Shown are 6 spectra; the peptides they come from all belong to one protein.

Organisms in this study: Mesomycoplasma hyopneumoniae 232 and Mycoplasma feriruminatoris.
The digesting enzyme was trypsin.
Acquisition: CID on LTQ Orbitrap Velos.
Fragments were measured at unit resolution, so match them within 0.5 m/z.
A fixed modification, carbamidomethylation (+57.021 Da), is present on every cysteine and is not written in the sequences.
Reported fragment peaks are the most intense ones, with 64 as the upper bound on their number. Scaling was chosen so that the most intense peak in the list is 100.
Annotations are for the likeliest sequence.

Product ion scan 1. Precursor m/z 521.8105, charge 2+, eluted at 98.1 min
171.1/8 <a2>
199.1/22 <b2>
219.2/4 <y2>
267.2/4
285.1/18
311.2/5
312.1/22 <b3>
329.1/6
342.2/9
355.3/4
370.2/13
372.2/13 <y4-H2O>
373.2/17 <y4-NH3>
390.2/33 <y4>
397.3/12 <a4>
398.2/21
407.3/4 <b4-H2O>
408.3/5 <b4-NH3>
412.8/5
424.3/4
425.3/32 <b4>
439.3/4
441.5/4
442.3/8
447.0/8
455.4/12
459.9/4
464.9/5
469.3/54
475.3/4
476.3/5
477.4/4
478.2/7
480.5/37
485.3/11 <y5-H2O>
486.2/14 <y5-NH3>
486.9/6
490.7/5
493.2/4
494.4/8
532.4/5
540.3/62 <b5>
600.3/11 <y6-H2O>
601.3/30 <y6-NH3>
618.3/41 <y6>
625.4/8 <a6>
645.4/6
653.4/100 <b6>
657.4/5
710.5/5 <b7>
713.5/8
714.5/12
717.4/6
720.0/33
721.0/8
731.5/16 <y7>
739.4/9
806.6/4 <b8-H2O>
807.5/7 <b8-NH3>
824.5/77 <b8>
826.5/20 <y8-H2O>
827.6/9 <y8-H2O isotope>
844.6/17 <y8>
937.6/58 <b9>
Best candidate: VVLLDLGNLS
Probability: 0.99

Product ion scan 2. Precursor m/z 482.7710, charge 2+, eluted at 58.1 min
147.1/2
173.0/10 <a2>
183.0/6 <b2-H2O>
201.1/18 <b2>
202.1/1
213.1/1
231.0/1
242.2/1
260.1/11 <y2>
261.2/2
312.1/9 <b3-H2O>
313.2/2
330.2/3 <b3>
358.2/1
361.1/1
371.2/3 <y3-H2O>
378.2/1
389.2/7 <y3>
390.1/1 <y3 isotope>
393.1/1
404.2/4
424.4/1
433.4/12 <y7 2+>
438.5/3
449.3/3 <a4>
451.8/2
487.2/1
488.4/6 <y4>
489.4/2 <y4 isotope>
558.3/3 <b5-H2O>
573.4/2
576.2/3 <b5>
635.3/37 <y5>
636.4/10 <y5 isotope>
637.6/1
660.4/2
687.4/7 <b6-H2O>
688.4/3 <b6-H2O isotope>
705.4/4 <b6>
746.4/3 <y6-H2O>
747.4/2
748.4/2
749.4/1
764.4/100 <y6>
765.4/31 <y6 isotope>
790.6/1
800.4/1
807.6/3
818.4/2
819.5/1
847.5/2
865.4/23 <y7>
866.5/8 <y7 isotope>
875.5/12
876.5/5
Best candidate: VTEFVEIK
Probability: 0.99

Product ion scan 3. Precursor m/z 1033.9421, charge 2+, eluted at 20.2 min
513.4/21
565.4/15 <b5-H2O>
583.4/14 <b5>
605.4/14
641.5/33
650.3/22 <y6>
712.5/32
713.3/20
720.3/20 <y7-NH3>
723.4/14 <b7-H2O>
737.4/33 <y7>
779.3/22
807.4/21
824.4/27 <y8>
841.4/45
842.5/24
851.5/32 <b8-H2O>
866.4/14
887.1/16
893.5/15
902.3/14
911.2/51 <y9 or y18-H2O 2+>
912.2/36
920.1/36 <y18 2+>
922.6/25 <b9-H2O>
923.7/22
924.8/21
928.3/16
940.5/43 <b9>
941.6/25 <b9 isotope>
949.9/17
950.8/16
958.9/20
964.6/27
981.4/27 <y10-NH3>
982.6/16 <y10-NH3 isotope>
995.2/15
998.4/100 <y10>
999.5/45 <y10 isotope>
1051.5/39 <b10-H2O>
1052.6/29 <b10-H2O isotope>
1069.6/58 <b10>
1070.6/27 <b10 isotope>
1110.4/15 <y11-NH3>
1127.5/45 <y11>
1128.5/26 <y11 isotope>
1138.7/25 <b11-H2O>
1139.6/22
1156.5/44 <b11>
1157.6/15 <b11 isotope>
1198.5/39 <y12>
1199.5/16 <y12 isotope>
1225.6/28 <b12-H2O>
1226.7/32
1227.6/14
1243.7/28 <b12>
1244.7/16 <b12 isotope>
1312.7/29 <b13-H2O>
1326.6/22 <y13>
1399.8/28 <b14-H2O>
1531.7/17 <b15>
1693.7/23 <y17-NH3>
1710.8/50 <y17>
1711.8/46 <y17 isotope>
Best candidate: EVKPESAQAESSSSNSNDSN
Probability: 0.99

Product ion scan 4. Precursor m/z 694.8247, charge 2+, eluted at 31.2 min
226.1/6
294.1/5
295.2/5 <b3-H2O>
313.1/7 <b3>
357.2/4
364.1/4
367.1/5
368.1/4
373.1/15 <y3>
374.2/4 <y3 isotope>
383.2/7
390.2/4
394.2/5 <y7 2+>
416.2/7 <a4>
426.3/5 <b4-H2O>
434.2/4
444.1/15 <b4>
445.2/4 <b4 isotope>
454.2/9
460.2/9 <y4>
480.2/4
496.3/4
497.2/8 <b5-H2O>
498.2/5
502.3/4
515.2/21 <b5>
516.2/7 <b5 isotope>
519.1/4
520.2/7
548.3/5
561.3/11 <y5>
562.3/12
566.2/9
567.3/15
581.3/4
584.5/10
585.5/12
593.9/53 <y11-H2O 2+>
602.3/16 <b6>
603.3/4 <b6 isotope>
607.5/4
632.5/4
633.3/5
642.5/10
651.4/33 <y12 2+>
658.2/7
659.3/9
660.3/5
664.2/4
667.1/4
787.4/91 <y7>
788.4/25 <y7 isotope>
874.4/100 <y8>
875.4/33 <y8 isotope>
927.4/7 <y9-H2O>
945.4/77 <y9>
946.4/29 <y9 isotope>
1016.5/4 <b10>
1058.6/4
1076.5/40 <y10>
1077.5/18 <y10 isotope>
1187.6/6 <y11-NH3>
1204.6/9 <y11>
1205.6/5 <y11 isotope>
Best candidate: SPQMASPETSPEK
Probability: 0.99

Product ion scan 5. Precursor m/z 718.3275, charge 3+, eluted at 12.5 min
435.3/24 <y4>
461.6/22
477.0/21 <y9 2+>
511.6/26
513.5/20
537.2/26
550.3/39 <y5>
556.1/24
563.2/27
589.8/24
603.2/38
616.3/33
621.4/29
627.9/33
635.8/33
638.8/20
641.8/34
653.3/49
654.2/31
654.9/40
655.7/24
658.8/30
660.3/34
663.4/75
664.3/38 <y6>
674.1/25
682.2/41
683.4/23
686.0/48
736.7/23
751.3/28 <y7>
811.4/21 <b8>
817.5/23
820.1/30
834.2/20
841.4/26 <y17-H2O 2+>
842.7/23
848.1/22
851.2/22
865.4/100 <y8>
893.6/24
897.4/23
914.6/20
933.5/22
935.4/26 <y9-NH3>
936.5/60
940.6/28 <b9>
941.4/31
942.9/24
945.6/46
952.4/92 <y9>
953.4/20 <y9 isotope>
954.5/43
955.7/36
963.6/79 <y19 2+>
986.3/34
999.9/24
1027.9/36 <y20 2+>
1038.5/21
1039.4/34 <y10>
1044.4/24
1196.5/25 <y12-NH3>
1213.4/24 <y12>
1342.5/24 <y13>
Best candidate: VKPESAQAESSSSNSNDSNSK
Probability: 0.99

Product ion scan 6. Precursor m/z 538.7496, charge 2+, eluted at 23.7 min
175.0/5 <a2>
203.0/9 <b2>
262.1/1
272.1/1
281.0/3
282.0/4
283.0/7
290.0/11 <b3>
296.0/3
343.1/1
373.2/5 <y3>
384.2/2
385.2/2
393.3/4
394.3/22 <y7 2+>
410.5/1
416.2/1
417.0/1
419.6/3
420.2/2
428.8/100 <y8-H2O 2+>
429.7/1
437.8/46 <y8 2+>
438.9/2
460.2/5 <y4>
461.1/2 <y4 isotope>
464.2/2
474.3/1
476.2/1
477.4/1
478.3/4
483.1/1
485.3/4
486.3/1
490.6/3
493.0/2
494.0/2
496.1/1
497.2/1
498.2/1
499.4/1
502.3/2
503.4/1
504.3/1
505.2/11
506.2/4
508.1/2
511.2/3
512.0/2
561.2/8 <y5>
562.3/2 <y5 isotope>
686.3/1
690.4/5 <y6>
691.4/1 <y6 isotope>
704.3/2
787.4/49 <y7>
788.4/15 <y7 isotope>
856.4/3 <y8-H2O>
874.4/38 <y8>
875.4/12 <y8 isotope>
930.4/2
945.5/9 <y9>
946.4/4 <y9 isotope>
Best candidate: MASPETSPEK
Probability: 0.99

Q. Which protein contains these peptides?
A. PB1 domain-containing protein (mhp683, Q5ZZM4, Mesomycoplasma hyopneumoniae).

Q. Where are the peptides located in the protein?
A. VTEFVEIK (342-349), VVLLDLGNLS (522-531), EVKPESAQAESSSSNSNDSN (677-696), VKPESAQAESSSSNSNDSNSK (678-698), SPQMASPETSPEK (890-902), MASPETSPEK (893-902).

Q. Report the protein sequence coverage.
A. The protein has 1194 residues and they cover 53 of them (4%).